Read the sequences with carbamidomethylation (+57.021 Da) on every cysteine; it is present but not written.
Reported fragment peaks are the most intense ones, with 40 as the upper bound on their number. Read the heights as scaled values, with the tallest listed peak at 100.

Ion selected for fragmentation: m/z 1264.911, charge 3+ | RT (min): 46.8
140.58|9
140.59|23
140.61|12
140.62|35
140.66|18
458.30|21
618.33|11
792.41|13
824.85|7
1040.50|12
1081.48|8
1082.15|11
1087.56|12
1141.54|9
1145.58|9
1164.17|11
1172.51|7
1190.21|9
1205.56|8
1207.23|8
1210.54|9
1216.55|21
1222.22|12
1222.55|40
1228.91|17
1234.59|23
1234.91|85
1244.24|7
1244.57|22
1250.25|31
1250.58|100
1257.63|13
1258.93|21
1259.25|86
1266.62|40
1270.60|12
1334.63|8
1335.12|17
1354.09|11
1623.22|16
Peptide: PQGPQQRPPLLQQCCNELHQEEPLCVCPTLK, carrying a calcium ion in place of two protons (+37.947 Da) at an undetermined site
Conf.: 40%
Other possibilities: another sequence or form, 60%
Marked peaks:
precursor-NH3^3: 1259.25
precursor-H2O^3: 1258.93
y4: 458.30
b7: 792.41
y9: 1087.56
y5: 618.33
b19^2: 1141.54
b20^2: 1205.56
y13^2: 824.85

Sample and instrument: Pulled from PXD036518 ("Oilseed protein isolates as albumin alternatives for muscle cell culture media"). The sample: organism: Brassica napus; material: rapeseed protein isolate; extract: alkaline extraction, acid precipitation, soluble at pH 7.2, ultrafiltration 3 kDa. Peptides were produced with trypsin as the protease. MS/MS on Orbitrap Exploris 480, fragmentation by HCD.